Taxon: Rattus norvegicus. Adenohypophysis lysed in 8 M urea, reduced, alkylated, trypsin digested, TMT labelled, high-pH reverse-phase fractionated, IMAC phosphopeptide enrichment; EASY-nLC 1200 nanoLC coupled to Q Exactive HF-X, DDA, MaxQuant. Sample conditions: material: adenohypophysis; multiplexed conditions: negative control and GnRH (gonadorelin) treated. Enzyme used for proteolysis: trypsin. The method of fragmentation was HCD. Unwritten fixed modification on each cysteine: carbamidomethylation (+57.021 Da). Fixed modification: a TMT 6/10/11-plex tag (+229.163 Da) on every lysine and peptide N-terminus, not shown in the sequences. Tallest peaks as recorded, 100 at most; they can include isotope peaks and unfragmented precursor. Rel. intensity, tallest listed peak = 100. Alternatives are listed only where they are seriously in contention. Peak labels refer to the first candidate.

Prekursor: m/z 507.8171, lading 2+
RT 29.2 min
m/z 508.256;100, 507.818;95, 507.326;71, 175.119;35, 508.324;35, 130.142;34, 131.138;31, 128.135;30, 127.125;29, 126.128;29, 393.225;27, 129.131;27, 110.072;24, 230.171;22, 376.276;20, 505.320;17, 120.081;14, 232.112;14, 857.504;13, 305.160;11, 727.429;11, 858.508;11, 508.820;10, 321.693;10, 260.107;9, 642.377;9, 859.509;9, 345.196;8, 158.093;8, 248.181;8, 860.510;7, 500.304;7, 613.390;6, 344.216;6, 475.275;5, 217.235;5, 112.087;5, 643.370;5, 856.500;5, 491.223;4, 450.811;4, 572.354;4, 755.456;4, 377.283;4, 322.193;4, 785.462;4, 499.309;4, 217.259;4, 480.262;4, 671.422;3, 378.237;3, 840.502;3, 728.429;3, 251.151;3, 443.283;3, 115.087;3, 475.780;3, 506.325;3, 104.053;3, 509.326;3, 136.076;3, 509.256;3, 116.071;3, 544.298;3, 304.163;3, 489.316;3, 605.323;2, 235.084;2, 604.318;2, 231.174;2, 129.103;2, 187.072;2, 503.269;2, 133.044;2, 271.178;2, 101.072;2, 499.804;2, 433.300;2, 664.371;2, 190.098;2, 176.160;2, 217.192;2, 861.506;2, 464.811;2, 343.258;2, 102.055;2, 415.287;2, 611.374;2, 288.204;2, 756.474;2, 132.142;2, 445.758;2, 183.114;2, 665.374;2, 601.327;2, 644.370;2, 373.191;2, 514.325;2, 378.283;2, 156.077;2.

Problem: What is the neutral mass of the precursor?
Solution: 1013.620 Da, found by subtracting 1.00728 from the m/z and multiplying the difference by 2.

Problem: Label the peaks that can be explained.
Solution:
y1 175.119
y2 288.204
y5 572.354
y6 671.422
b1 344.216
b2 443.283
b3 500.304
b4 613.390
b5 727.429
y1-NH3 158.093
y2-NH3 271.178
a2 415.287
precursor-NH3++ 499.309
precursor++ 507.818
immonium R-NH3 112.087
tag ion 230.171
tag reporter 126.128
tag reporter 127.125
tag reporter 128.135
tag reporter 129.131
tag reporter 130.142
tag reporter 131.138
tag reporter isotope 132.142
tag ion isotope 231.174
precursor++ isotope 508.324
b5 isotope 728.429

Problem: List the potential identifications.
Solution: NVGLNLR
Posterior probability: 0.95
Other possibilities: none

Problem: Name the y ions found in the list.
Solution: y1, y2, y5 and y6.

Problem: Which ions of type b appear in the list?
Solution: b1, b2, b3, b4 and b5.

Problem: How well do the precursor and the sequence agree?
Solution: We calculate m/z 507.8165, so the error is +1.2 ppm.

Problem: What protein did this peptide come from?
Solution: Protein-tyrosine kinase 2-beta (Ptk2b, P70600), residues 912 to 918.